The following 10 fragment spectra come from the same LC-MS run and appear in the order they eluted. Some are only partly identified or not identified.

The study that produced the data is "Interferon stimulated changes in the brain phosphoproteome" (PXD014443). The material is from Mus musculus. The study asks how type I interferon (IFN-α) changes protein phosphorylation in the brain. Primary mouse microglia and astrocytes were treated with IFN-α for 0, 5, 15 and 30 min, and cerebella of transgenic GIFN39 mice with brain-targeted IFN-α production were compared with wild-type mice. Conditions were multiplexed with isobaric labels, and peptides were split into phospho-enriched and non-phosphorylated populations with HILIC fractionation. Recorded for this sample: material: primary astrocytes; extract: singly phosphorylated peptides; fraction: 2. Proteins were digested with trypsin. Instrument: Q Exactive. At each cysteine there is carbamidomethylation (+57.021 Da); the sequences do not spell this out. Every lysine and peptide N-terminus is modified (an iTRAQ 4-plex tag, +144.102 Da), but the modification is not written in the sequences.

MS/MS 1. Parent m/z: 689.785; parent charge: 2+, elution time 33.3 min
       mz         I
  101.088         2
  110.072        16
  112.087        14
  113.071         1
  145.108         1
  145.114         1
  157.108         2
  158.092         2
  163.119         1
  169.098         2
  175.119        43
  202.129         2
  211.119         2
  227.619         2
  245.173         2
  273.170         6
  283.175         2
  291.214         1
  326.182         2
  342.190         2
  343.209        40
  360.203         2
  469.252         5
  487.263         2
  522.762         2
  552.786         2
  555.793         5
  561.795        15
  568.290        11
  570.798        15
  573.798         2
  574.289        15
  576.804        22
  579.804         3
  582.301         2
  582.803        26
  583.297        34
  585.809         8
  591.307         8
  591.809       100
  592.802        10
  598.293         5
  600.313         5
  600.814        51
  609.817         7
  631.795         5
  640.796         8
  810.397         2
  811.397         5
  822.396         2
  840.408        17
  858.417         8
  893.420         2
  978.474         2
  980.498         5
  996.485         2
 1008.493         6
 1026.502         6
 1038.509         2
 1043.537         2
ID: GASS[Phospho]REGS[Phospho]PAR
Posterior probability: 70%
Competing matches: GAS[Phospho]SREGS[Phospho]PAR, 25%
Same sequence; the site is what is uncertain.
Fragment ions (first sequence):
112.087: immonium R-NH3
145.108: tag ion
157.108: y1-H2O
158.092: y1-NH3
175.119: y1
202.129: b1
245.173: a2
273.170: b2
326.182: y3-NH3
342.190: b3-H2O
343.209: y3
360.203: b3
469.252: y5-H3PO4
598.293: y6-H3PO4
640.796: p-H3PO4++

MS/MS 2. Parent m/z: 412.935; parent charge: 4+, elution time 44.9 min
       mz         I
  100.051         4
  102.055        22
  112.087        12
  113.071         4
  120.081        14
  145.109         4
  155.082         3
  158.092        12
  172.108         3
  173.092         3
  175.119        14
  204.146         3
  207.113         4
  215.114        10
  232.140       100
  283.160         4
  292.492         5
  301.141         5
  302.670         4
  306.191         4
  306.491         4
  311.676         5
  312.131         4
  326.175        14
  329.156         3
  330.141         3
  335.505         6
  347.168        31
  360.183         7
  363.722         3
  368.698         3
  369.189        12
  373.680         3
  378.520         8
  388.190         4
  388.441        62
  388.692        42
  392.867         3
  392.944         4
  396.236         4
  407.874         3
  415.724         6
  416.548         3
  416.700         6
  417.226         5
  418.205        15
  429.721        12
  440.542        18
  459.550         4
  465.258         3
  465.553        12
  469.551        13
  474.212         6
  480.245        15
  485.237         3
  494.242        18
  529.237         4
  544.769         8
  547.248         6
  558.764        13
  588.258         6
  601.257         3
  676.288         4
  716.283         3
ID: S[Phospho]FSRDREEADGR
Posterior probability: 80%
Competing matches: SFS[Phospho]RDREEADGR, 20%
Same sequence; the site is what is uncertain.
Fragment ions (first sequence):
102.055: immonium E
112.087: immonium R-NH3
120.081: immonium F
145.109: tag ion
158.092: y1-NH3
175.119: y1
215.114: y2-NH3
232.140: y2
302.670: b4-H3PO4++
329.156: y3-H2O
330.141: y3-NH3
347.168: y3
360.183: b5-H3PO4++
388.441: p-H3PO4++++
388.692: p-H3PO4++++ iso1
416.700: y7++
418.205: y4
474.212: y8++
529.237: y5-H2O
547.248: y5
676.288: y6

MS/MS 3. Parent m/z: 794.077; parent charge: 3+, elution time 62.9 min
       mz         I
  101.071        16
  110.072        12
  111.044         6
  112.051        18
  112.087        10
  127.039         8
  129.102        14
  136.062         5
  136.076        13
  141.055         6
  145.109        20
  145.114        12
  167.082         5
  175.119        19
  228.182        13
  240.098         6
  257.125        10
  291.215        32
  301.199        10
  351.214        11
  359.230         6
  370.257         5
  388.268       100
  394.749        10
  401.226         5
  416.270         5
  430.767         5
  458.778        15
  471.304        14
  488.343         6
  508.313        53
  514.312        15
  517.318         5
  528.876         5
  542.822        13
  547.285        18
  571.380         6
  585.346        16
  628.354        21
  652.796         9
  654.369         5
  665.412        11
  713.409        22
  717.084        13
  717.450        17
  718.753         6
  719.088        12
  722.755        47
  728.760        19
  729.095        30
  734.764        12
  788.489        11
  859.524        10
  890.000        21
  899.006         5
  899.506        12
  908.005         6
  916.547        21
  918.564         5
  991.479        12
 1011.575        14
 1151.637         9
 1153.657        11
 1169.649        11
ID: AKTQAAGPSS[Phospho]PPRPPT[Phospho]PK
Posterior probability: 85%
Competing matches: AKTQAAGPS[Phospho]SPPRPPT[Phospho]PK, 10%
Same sequence; the site is what is uncertain.
Modified residues: phosphorylation on S10 and phosphorylation on T16 | Order not shown by the fragments: A1-K2, T3-Q4, P8-T16
Fragment ions (first sequence):
101.071: immonium Q
112.087: immonium R-NH3
145.109: tag ion
291.215: y1
351.214: internal-PPR
359.230: b4++
370.257: y2-H2O
388.268: y2
394.749: b5++
458.778: b7++
471.304: y3-H3PO4
488.343: b2
508.313: y8-H3PO4++
571.380: b3-H2O
665.412: y5-H3PO4
717.450: b4
788.489: b5
859.524: b6
916.547: b7
918.564: y7-H3PO4
1169.649: b10-H3PO4

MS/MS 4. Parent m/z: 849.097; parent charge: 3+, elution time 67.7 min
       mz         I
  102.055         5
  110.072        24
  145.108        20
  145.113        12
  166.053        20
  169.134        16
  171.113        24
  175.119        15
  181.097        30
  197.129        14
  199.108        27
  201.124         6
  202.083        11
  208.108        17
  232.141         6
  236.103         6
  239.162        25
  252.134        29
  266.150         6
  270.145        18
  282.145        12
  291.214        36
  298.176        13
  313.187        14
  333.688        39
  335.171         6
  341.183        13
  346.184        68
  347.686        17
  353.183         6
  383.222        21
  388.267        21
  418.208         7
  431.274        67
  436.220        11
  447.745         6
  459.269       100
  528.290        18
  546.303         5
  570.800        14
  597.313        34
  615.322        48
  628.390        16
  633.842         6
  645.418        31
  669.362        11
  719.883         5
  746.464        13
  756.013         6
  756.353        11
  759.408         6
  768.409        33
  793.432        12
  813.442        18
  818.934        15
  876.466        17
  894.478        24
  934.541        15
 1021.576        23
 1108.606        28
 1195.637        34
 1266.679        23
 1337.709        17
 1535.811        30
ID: SNISS[Phospho]PVTPTAASSSSTTPTRK
Posterior probability: 98%
Modified residues: phosphorylation on S5 | Order not shown by the fragments: S5-V7, S16-T17, P19-R21
Fragment ions:
145.108: tag ion
169.134: internal-PV-CO
171.113: internal-TP-CO
181.097: internal-TP-H2O
197.129: internal-PV
199.108: internal-TP
201.124: internal-IS
232.141: b1
252.134: internal-PTA-H2O
270.145: internal-PTA
291.214: y1
298.176: internal-PVT
341.183: internal-PTAA
346.184: b2
431.274: a3
459.269: b3
528.290: b4-H2O
546.303: b4
615.322: b5-H3PO4
628.390: y4-NH3
633.842: y11++
645.418: y4
669.362: y12++
719.883: y13++
746.464: y5
759.408: y14-H2O++
768.409: y14++
818.934: y15++
934.541: y7
1021.576: y8
1108.606: y9
1195.637: y10
1266.679: y11
1337.709: y12
1535.811: y14

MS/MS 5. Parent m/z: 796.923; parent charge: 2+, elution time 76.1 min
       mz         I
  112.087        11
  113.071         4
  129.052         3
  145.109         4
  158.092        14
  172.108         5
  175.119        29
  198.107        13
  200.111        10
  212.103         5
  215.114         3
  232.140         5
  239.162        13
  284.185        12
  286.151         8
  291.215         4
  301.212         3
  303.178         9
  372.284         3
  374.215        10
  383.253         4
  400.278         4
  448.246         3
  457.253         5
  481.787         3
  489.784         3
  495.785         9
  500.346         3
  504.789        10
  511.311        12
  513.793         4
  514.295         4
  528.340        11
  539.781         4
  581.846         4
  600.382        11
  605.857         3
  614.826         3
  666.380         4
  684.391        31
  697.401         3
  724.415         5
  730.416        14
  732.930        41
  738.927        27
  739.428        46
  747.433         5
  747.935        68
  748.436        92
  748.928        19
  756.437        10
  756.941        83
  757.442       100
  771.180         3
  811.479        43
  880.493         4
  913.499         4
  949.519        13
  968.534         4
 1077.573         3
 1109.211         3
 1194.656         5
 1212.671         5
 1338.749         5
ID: RVQSS[Phospho]PNLLAAGR
Posterior probability: 98%
Modified residues: phosphorylation on S5 | Order not shown by the fragments: S4-S5, P6-N7
Fragment ions:
112.087: immonium R-NH3
145.109: tag ion
158.092: y1-NH3
175.119: y1
215.114: y2-NH3
232.140: y2
286.151: y3-NH3
301.212: b1
303.178: y3
372.284: a2
374.215: y4
383.253: b2-NH3
400.278: b2
448.246: b7-H3PO4++
500.346: a3
504.789: b8-H3PO4++
511.311: b3-NH3
528.340: b3
600.382: y6
684.391: b5-H3PO4
697.401: y7-NH3
747.935: p-H3PO4++
748.436: p-H3PO4++ iso1
811.479: y8
880.493: y9-H3PO4
1194.656: y12-H3PO4

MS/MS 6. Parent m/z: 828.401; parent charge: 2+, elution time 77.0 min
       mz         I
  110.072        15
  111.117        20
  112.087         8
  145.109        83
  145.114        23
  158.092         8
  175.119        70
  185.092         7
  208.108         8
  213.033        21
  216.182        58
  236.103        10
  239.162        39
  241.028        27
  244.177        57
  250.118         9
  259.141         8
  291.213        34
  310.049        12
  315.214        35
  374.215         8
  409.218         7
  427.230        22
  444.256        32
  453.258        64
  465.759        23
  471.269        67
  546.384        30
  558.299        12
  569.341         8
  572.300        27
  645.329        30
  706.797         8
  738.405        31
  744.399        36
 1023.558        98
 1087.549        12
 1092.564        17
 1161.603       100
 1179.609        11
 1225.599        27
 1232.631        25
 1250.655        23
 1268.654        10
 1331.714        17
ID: VASS[Phospho]PVM[Oxidation]VSNPATR
Posterior probability: 90%
Competing matches: VAS[Phospho]SPVM[Oxidation]VSNPATR, 5%
Same sequence; the site is what is uncertain.
Modified residues: phosphorylation on S4 and oxidation on M7 | Order not shown by the fragments: S3-S4, P5-M7, P11-T13
Fragment ions (first sequence):
112.087: immonium R-NH3
145.109: tag ion
158.092: y1-NH3
175.119: y1
216.182: a1
244.177: b1
259.141: y2-NH3
315.214: b2
427.230: y4-NH3
444.256: y4
471.269: b4-H3PO4
558.299: y5
645.329: y6
744.399: y7
1023.558: y10-CH4SO
1087.549: y10

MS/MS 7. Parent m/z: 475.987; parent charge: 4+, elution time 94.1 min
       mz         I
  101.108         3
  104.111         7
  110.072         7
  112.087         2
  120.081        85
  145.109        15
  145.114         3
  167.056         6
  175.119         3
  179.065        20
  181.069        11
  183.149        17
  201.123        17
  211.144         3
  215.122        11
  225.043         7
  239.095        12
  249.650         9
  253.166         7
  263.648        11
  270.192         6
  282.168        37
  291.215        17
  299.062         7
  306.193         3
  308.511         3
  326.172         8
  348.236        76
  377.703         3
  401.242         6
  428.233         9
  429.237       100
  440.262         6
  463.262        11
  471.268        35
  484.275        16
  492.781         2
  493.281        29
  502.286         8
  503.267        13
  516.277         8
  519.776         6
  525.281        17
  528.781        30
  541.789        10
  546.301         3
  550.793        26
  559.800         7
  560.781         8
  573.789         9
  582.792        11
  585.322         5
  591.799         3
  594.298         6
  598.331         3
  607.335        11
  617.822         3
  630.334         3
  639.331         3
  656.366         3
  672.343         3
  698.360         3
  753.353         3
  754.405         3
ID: HFPLDLRTS[Phospho]M[Oxidation]DGK
Posterior probability: 55%
Competing matches: HFPLDLRT[Phospho]SM[Oxidation]DGK, 40%
Same sequence; the site is what is uncertain.
Fragment ions (first sequence):
110.072: immonium H
112.087: immonium R-NH3
120.081: immonium F
145.109: tag ion
183.149: internal-PL-CO
211.144: internal-PL
215.122: b2++
263.648: b3++
270.192: internal-LR
282.168: b1
291.215: y1
326.172: internal-PLD
348.236: y2
377.703: b5++
401.242: a2
429.237: b2
463.262: y3
525.281: y8-H3PO4++
546.301: y4-CH4SO
582.792: y9-H3PO4++
639.331: y10-H3PO4++
754.405: b5

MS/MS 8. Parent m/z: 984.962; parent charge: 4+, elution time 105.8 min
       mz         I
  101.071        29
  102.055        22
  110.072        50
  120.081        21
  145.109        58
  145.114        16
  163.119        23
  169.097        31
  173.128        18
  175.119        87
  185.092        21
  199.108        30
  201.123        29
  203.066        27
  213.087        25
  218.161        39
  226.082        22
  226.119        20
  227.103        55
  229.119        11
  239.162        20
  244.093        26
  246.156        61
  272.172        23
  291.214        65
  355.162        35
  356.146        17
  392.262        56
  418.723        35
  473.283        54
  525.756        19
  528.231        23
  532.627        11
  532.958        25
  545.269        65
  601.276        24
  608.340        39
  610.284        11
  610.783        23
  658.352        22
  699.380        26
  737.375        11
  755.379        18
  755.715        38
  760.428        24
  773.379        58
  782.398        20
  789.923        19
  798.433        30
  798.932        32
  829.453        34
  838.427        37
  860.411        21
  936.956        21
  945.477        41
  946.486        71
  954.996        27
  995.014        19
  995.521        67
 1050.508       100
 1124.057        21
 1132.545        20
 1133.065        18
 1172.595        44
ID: TPSDLDSTGNSLNEPEEPTDIPERRDS[Phospho]GVGASLTR
Posterior probability: 70%
Competing matches: TPSDLDSTGNSLNEPEEPTDIPERRDSGVGAS[Phospho]LTR, 10%; TPSDLDSTGNSLNEPEEPTDIPERRDSGVGASLT[Phospho]R, 5%
Same sequence; the site is what is uncertain.
Fragment ions (first sequence):
102.055: immonium E
145.109: tag ion
175.119: y1
218.161: a1
246.156: b1
356.146: internal-EPE
528.231: internal-PSDLD
545.269: b4
658.352: b5
760.428: y8
773.379: b6
798.433: y15-H3PO4++
798.932: y15-H3PO4++ iso1
829.453: y9-H3PO4
860.411: b7
954.996: y18-H3PO4++

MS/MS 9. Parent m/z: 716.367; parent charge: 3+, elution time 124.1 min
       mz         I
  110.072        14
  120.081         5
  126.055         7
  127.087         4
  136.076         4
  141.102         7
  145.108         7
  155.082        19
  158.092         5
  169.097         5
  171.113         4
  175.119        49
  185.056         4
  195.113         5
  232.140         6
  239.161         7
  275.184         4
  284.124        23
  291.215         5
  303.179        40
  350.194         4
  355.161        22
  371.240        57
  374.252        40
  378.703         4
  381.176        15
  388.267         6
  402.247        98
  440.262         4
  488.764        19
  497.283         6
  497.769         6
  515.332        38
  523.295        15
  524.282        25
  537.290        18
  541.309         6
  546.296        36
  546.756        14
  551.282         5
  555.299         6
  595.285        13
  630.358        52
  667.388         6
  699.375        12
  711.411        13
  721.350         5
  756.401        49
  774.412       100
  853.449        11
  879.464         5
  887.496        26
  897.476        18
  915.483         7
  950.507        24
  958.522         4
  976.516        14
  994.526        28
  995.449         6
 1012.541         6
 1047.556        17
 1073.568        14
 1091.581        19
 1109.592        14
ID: SAVLDSGLAPPGEAVTS[Phospho]PVR
Posterior probability: 90%
Competing matches: SAVLDSGLAPPGEAVT[Phospho]SPVR, 5%
Same sequence; the site is what is uncertain.
Modified residues: phosphorylation on S17 | Order not shown by the fragments: S6-G7, G12-S17, P18-V19
Fragment ions (first sequence):
127.087: internal-PG-CO
141.102: internal-AP-CO
145.108: tag ion
155.082: internal-PG
158.092: y1-NH3
169.097: internal-AP
171.113: internal-AV
175.119: y1
195.113: internal-PP
232.140: b1
275.184: a2
284.124: internal-PGE
303.179: b2
355.161: internal-PGEA
371.240: y3
374.252: a3
381.176: internal-PPGE
402.247: b3
440.262: y4-H3PO4
497.769: y10-H3PO4++
515.332: b4
541.309: y5-H3PO4
546.296: y11-H3PO4++
546.756: y10++
551.282: internal-PPGEAV
595.285: y11++
630.358: b5
699.375: b6-H2O
711.411: y7-H3PO4
756.401: b7-H2O
774.412: b7
887.496: b8
897.476: y9-H3PO4
994.526: y10-H3PO4
995.449: y9
1091.581: y11-H3PO4

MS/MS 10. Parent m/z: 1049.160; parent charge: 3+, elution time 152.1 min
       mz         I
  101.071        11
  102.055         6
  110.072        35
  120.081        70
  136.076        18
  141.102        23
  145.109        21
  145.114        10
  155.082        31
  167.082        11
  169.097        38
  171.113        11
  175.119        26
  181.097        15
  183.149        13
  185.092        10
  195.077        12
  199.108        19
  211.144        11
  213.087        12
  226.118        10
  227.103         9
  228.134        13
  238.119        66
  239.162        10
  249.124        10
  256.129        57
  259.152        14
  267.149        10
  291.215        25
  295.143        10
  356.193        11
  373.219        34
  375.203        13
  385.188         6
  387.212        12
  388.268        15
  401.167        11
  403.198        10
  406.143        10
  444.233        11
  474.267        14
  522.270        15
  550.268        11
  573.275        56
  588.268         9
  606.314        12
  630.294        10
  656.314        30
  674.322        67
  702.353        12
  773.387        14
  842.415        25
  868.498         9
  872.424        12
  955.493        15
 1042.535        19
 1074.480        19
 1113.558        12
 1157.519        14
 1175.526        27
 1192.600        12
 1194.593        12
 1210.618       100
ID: NQGETPTSDTPGTFFLPASLS[Phospho]ANNTPTR
Posterior probability: 99%
Modified residues: phosphorylation on S21 | Order not shown by the fragments: P6-T7, S8-D9, P11-S21, P26-T27
Fragment ions:
101.071: immonium Q
102.055: immonium E
120.081: immonium F
141.102: internal-PA-CO
145.109: tag ion
155.082: internal-PG
169.097: internal-PA
171.113: internal-TP-CO
175.119: y1
181.097: internal-TP-H2O
183.149: internal-LP-CO
199.108: internal-TP
211.144: internal-LP
238.119: internal-TPG-H2O
249.124: internal-TF
256.129: internal-TPG
259.152: b1
267.149: internal-FF-CO
295.143: internal-FF
356.193: y3-NH3
373.219: y3
387.212: b2
401.167: internal-PTSD
403.198: internal-PGTF
444.233: b3
474.267: y4
550.268: internal-PGTFF
573.275: b4
656.314: b5-H2O
674.322: b5
702.353: y6
773.387: y7
842.415: y8-H3PO4
872.424: b7
955.493: y9-H3PO4
1042.535: y10-H3PO4
1074.480: b9
1113.558: y11-H3PO4
1157.519: b10-H2O
1175.526: b10
1210.618: y12-H3PO4